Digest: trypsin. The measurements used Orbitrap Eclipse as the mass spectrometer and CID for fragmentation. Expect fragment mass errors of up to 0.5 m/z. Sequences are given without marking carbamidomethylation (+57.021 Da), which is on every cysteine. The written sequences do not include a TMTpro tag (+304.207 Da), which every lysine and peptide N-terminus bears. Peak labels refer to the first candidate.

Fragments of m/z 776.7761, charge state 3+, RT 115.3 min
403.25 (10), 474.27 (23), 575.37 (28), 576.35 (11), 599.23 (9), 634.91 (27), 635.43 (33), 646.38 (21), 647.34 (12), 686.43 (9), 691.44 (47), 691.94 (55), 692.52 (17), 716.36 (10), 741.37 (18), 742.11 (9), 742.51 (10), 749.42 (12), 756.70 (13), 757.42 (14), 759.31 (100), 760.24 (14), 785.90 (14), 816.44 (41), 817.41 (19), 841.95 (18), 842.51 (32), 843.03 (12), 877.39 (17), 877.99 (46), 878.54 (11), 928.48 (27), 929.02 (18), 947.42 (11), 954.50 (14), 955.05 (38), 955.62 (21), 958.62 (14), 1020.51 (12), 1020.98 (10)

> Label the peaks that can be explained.
403.25: y3 +LDR
474.27: y4 +A
575.37: y5 +T
646.38: y6 +A
759.31: y7 +L
816.44: y8 +G
947.42: y9 +M
958.62: b7
634.91: b11^2+
691.44: b12^2+ +I
757.42: b13^2+ +M
841.95: b15^2+ +GL
877.99: b16^2+ +A
576.35: y5 M+1
760.24: y7 M+1
817.41: y8 M+1

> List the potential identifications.
  LGLPAMAPAAAIMGLATALDR | 0.99

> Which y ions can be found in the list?
y3, y4, y5, y6, y7, y8 and y9.

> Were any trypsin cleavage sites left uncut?
None were missed.